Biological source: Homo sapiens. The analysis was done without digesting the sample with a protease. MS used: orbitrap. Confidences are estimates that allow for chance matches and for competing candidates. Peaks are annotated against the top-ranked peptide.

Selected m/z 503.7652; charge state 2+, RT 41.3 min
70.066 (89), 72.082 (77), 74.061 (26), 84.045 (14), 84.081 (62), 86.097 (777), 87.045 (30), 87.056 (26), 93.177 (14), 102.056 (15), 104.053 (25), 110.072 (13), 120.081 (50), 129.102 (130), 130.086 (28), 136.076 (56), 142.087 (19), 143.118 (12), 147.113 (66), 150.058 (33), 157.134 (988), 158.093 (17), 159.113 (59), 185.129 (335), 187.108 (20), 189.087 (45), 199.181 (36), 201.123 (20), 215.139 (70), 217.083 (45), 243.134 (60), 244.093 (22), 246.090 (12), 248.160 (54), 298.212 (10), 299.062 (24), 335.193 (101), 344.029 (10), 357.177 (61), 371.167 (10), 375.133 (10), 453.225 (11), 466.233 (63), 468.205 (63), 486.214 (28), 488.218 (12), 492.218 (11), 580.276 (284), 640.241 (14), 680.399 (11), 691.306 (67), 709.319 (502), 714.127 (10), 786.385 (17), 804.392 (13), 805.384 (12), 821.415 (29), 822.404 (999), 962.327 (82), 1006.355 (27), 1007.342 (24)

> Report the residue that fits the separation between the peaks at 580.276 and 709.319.
The spacing of 129.043 matches glutamate (E), whose residue mass is 129.043.

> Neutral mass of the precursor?
First m/z − 1.00728, then × 2: 1005.516 Da.

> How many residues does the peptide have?
9 residues.

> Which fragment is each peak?
147.113 -> y1, 248.160 -> y2, 335.193 -> y3, 466.233 -> y4, 580.276 -> y5, 709.319 -> y6, 822.404 -> y7, 185.129 -> b2, 298.212 -> b3, 129.102 -> y1-H2O, 130.086 -> y1-NH3, 691.306 -> y6-H2O, 804.392 -> y7-H2O, 157.134 -> a2, 189.087 -> internal ST, 215.139 -> internal IE-CO, 243.134 -> internal IE, 244.093 -> internal EN, 246.090 -> internal NM, 357.177 -> internal IEN, 375.133 -> internal ENM, 488.218 -> internal IENM, 74.061 -> imm. T, 84.045 -> imm. E-H2O, 84.081 -> imm. K-NH3, 86.097 -> imm. L/I, 87.056 -> imm. N, 102.056 -> imm. E, 104.053 -> imm. M

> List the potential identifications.
AIIENMSTK
Est. probability: 99%

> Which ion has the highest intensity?
m/z 822.404 is labelled y7, which refers to the last 7 residues (IENMSTK), charge 1+.

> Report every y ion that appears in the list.
y1, y2, y3, y4, y5, y6 and y7.

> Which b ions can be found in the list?
b2 and b3.